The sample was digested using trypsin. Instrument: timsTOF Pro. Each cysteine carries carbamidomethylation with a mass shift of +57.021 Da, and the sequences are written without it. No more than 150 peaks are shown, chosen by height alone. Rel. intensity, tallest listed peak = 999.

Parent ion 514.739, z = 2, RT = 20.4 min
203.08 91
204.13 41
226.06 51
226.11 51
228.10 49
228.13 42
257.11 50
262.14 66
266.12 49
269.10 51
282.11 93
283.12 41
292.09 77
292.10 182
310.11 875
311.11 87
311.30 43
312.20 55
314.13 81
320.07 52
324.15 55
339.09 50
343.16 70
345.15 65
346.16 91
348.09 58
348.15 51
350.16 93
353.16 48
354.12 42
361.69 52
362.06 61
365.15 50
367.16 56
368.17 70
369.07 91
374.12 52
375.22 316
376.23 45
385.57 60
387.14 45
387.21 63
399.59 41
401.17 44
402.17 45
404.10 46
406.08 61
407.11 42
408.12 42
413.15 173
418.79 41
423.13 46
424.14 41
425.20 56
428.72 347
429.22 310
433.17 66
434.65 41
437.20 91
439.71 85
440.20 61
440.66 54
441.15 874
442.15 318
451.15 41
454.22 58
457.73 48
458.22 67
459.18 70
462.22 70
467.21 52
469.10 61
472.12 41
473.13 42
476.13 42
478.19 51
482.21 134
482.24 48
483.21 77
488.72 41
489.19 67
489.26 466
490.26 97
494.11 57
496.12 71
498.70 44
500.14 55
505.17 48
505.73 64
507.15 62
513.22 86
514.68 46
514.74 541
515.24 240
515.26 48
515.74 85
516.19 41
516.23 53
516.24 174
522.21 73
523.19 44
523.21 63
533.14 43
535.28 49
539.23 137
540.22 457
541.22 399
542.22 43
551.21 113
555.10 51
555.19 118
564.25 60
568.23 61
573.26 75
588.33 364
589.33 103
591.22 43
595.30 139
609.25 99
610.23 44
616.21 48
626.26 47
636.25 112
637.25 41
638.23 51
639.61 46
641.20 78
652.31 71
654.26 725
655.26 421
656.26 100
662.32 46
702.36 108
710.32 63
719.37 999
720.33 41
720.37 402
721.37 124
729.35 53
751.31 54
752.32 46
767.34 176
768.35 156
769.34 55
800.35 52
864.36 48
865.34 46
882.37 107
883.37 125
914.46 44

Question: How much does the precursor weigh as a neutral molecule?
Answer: That works out to 1027.463 Da: (m/z − 1.00728) × 2.

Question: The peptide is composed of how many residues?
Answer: It contains 9 residues.

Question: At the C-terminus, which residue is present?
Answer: Lysine, i.e. K.

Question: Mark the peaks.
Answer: 262.14 y2, 269.10 int. HM, 282.11 a3, 283.12 a3 iso1, 292.10 b3-H2O, 310.11 b3, 311.11 b3 iso1, 343.16 int. NLD, 345.15 int. MVN, 368.17 int. HMV, 375.22 y3, 413.15 a4, 428.72 y7^2+, 429.22 y7^2+ iso1, 433.17 b8-NH3^2+, 441.15 b4, 442.15 b4 iso1, 482.21 int. HMVN, 483.21 int. HMVN iso1, 489.26 y4, 490.26 y4 iso1, 514.74 precursor^2+, 515.24 precursor^2+ iso1, 522.21 b5-H2O, 540.22 b5, 588.33 y5, 589.33 y5 iso1, 636.25 b6-H2O, 637.25 b6-H2O iso1, 654.26 b6, 655.26 b6 iso1, 656.26 b6 iso2, 719.37 y6, 720.37 y6 iso1, 721.37 y6 iso2, 767.34 b7, 768.35 b7 iso1, 769.34 b7 iso2, 864.36 b8-H2O, 865.34 b8-NH3, 882.37 b8

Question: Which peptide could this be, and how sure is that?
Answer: {"DGHMVNLDK": "firm, 99%"}

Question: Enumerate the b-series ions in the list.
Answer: b3, b4, b5, b6, b7 and b8.

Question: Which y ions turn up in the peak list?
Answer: y2, y3, y4, y5, y6 and y7.

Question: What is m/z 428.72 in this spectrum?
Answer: m/z 428.72 is assigned as y7^2+, that is, the last 7 residues (HMVNLDK), charge 2+.

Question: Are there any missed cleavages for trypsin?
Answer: None were missed.